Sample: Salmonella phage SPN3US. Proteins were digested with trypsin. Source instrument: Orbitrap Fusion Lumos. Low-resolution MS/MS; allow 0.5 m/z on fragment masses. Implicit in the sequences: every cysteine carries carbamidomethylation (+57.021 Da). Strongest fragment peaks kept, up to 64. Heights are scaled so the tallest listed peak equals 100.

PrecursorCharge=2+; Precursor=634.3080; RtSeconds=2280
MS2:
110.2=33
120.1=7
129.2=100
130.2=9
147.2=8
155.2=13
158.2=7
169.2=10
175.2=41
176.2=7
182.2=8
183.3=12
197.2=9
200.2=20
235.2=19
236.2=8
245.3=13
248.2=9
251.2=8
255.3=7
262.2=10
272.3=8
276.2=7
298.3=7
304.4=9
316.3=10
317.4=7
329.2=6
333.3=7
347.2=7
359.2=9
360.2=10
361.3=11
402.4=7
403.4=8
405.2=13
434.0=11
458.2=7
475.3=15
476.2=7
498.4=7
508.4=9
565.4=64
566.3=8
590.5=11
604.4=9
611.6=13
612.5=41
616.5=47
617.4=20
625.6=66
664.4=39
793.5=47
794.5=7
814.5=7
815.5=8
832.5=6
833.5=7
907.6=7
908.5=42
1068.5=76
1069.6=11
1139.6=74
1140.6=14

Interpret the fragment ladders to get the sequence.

Precursor: m/z 634.3080; charge: 2+; neutral mass: 1266.601 Da.

The y ladder begins at 19.018 (water plus a proton) and is read from the C-terminus:
y1 175.2: +156.2 = R
y2 262.2: +87.0 = S
y3 361.3: +99.1 = V
y4 508.4: +147.1 = F
y5 565.4: +57.0 = G
y6 664.4: +99.0 = V
y7 793.5: +129.1 = E
y8 908.5: +115.0 = D
y9 1068.5: +160.0 = C(+57.02)
y10 1139.6: +71.1 = A
MH+ - last y ion: 128.0 = K/Q

In the b series, reading runs from the N-terminus and begins at a proton (1.007):
b2 200.2: +199.2 = a gap that may be A + K/Q (this step gives no order)
b3 360.2: +160.0 = C(+57.02)
b4 475.3: +115.1 = D
b5 604.4: +129.1 = E
b? 907.6: +303.2 = a gap that may be F + R, or M(+15.99) + R (this step gives no order)
MH+ less water exceeds the last b ion by 342.0, corresponding to a gap that may be R + W (this step gives no order)

The assignment is KACDEVGFVSR, and calculation gives its mass as 1266.603 Da. The mass differences alone cannot distinguish K from Q.

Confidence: 0.99
Annotated peaks: 120.1: imm(F); 158.2: y(1)-NH3; 175.2: y(1); 182.2: b(2)-H2O; 183.3: b(2)-NH3; 200.2: b(2); 245.3: y(2)-NH3; 262.2: y(2); 360.2: b(3); 361.3: y(3); 458.2: b(4)-NH3; 475.3: b(4); 508.4: y(4); 565.4: y(5); 566.3: y(5) isotope; 604.4: b(5); 625.6: p-H2O 2+; 664.4: y(6); 793.5: y(7); 794.5: y(7) isotope; 907.6: b(8); 908.5: y(8); 1068.5: y(9); 1069.6: y(9) isotope; 1139.6: y(10); 1140.6: y(10) isotope